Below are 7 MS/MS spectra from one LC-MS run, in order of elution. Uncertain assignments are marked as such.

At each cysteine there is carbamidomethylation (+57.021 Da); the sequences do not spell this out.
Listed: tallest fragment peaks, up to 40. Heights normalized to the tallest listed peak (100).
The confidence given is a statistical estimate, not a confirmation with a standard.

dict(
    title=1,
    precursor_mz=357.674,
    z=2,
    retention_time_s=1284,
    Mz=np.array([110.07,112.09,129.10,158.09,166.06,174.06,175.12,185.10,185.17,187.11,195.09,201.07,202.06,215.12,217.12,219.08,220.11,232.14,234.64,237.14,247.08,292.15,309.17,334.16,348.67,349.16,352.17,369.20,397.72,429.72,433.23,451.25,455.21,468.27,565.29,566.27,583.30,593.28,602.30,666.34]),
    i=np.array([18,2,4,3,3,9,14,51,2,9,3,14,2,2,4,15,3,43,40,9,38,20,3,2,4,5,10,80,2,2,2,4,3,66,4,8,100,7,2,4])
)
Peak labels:
  175.12 y1
  232.14 y2
  369.20 y3
  468.27 y4
  234.64 y4(2+)
  583.30 y5
  292.15 y5(2+)
  247.08 b2
  158.09 y1-17
  215.12 y2-17
  352.17 y3-17
  451.25 y4-17
  565.29 y5-18
  566.27 y5-17
  219.08 a2
  348.67 precursor-18(2+)
  349.16 precursor-17(2+)
  195.09 internal HG
  237.14 internal VH
  110.07 imm(H)
  112.09 imm(R-17)
Proposed sequence: MDVHGR
Confidence in the match: very strong, 99%
Close rivals: n/a
Modifications: none; Elemental formula: C28H47N11O9S; Intensity explained: 79%

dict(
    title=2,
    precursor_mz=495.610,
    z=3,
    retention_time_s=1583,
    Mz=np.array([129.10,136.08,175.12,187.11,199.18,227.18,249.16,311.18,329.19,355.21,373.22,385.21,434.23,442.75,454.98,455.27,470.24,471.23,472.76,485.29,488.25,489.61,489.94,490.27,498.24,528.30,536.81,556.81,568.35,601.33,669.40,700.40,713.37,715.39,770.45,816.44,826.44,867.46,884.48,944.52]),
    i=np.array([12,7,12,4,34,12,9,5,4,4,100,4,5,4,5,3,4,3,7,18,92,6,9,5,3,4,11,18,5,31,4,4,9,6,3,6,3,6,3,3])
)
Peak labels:
  175.12 y1
  373.22 y3
  187.11 y3(2+)
  488.25 y4
  601.33 y5
  715.39 y6
  944.52 y8
  472.76 y8(2+)
  536.81 y9(2+)
  669.40 b6
  770.45 b7
  884.48 b8
  442.75 b8(2+)
  556.81 b10(2+)
  355.21 y3-18
  470.24 y4-18
  471.23 y4-17
  528.30 y9-17(2+)
  867.46 b8-17
  434.23 b8-17(2+)
  489.61 precursor-18(3+)
  489.94 precursor-17(3+)
Proposed sequence: [Gln->pyro-Glu]-QSTLKKTNIDPTR
Confidence in the match: very strong, 99%
Close rivals: n/a
Modifications: cyclisation to pyroglutamate on the N-terminus; Elemental formula: C63H109N19O22; Intensity explained: 70%

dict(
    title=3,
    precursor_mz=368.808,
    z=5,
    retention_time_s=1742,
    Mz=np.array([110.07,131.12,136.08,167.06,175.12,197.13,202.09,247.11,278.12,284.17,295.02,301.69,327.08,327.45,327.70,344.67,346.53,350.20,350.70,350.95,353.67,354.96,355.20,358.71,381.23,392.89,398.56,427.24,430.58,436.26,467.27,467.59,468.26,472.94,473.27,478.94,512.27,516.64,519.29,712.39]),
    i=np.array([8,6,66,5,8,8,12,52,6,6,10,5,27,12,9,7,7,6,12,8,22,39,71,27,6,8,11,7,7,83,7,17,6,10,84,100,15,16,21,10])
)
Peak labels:
  358.71 y6(2+)
  427.24 y7(2+)
  519.29 y9(2+)
  346.53 y9(3+)
  398.56 y10(3+)
  436.26 y11(3+)
  478.94 y12(3+)
  516.64 y13(3+)
  350.20 y6-17(2+)
  110.07 imm(H)
  136.08 imm(Y)
Proposed sequence: EYLQIRPSHNSRLVK
Confidence in the match: moderate, 80%
Close rivals: n/a

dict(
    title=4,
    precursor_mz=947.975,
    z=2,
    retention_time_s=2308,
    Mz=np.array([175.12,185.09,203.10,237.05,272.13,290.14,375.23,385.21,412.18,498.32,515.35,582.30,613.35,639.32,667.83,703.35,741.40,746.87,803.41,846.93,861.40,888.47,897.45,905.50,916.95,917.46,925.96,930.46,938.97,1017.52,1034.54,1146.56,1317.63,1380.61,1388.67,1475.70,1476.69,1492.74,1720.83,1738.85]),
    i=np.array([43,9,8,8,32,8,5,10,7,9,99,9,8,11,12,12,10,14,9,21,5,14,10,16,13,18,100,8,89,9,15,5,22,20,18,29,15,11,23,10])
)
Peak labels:
  175.12 y1
  515.35 y4
  905.50 y7
  1034.54 y8
  582.30 y9(2+)
  639.32 y10(2+)
  667.83 y11(2+)
  703.35 y12(2+)
  1492.74 y13
  746.87 y13(2+)
  803.41 y14(2+)
  846.93 y15(2+)
  897.45 y16(2+)
  203.10 b2
  290.14 b3
  861.40 b9
  1380.61 b13
  1720.83 b16
  498.32 y4-17
  613.35 y5-17
  741.40 y6-17
  888.47 y7-17
  1017.52 y8-17
  1146.56 y9-17
  1317.63 y11-17
  1388.67 y12-17
  1475.70 y13-17
  185.09 b2-18
  272.13 b3-18
  385.21 b4-18
  938.97 precursor-18(2+)
Proposed sequence: TTSISAGNEEFQDAIRR
Confidence in the match: very strong, 99%
Close rivals: n/a
Modifications: none; Elemental formula: C78H127N25O30; Intensity explained: 77%

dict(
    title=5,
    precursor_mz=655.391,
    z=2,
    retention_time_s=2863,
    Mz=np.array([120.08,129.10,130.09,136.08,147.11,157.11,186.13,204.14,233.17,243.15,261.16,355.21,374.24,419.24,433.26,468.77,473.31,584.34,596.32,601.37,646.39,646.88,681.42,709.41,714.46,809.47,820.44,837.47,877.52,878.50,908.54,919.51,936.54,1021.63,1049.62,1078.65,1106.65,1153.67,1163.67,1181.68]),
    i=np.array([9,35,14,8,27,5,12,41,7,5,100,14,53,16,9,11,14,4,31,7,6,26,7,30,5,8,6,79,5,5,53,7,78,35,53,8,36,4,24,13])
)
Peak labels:
  147.11 y1
  204.14 y2
  261.16 y3
  374.24 y4
  473.31 y5
  601.37 y6
  714.46 y7
  877.52 y8
  1153.67 y10
  433.26 b3
  596.32 b4
  709.41 b5
  355.21 b5(2+)
  837.47 b6
  419.24 b6(2+)
  936.54 b7
  468.77 b7(2+)
  1049.62 b8
  1106.65 b9
  1163.67 b10
  129.10 y1-18
  130.09 y1-17
  186.13 y2-18
  243.15 y3-18
  584.34 y6-17
  820.44 b6-17
  919.51 b7-17
  809.47 a6
  908.54 a7
  1021.63 a8
  1078.65 a9
  646.39 precursor-18(2+)
  646.88 precursor-17(2+)
  136.08 imm(Y)
Proposed sequence: RYLYLQVLGGK
Confidence in the match: very strong, 99%
Close rivals: n/a
Modifications: none; Elemental formula: C62H100N16O15; Intensity explained: 95%

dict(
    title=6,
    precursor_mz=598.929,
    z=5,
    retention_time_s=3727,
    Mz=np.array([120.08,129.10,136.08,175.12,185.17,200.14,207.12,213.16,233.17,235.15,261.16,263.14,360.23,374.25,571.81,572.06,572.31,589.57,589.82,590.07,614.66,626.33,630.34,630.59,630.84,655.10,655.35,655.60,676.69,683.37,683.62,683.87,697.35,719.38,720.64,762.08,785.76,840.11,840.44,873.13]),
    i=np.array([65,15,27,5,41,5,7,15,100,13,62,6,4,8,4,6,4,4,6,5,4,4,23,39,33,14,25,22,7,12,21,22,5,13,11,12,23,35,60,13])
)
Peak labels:
  175.12 y1
  697.35 y6
  614.66 y14(3+)
  676.69 y15(3+)
  719.38 y16(3+)
  762.08 y17(3+)
  785.76 y18(3+)
  840.11 y19(3+)
  873.13 y20(3+)
  261.16 b2
  374.25 b3
  233.17 a2
  185.17 internal LV-28
  200.14 internal AK
  213.16 internal LV
  235.15 internal VY-28
  263.14 internal VY
  360.23 internal FLV
  120.08 imm(F)
  136.08 imm(Y)
  840.44 y19(3+)+i
Proposed sequence: LFLVYAKQWWREYLQIRPSHNSR
Confidence in the match: strong, 90%
Close rivals: n/a
Modifications: none; Elemental formula: C141H208N40O33; Intensity explained: 65%

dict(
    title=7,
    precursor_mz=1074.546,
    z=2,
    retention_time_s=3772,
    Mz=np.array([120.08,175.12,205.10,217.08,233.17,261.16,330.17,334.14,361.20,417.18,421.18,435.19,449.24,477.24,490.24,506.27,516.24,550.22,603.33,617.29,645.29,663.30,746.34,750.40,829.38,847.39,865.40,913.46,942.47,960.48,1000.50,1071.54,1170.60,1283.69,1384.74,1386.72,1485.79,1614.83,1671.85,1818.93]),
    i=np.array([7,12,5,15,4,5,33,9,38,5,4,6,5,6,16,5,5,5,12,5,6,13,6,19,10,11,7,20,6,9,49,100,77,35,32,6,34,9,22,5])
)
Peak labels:
  175.12 y1
  361.20 y2
  490.24 y3
  603.33 y4
  750.40 y5
  913.46 y6
  1000.50 y7
  1071.54 y8
  1170.60 y9
  1283.69 y10
  1384.74 y11
  1485.79 y12
  1614.83 y13
  1671.85 y14
  1818.93 y15
  217.08 b2
  330.17 b3
  477.24 b4
  663.30 b6
  865.40 b8
  645.29 b6-18
  746.34 b7-18
  847.39 b8-18
  960.48 b9-18
  449.24 a4
  205.10 internal FG
  233.17 internal IF-28
  261.16 internal IF
  334.14 internal FGE
  435.19 internal FGET
  120.08 imm(F)
Proposed sequence: TDIFGETTLVASYFLEWR
Confidence in the match: very strong, 99%
Close rivals: n/a
Modifications: none; Elemental formula: C101H146N22O30; Intensity explained: 92%

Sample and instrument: The sample was obtained from Homo sapiens. The peptides come from proteins digested with trypsin. Which fragmentation method? HCD.